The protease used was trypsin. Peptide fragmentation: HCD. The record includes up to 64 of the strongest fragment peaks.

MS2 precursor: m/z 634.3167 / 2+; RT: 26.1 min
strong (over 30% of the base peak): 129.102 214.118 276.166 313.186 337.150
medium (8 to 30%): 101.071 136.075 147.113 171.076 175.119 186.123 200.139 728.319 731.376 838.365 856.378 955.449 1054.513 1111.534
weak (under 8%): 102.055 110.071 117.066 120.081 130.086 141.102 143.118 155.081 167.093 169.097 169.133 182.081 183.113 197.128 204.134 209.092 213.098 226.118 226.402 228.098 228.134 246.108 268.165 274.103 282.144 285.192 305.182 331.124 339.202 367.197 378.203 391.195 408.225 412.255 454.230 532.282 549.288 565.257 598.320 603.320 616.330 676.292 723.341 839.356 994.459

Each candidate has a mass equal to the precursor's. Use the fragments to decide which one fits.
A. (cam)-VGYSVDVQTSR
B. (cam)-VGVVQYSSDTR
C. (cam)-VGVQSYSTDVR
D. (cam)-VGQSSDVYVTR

Answer: B
b and y ions matched in the spectrum: 4 for A, 12 for B, 7 for C and 5 for D.

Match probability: 85%
Peak annotations:
101.071,immonium Q
129.102,a1
136.075,immonium Y
175.119,y1
186.123,a2
200.139,internal VQ-CO
214.118,b2
228.134,internal VQ
276.166,y2
285.192,a3
313.186,b3
391.195,y3
412.255,b4
565.257,y5
728.319,y6
838.365,y7-H2O
839.356,y7-NH3
856.378,y7
955.449,y8
1054.513,y9
1111.534,y10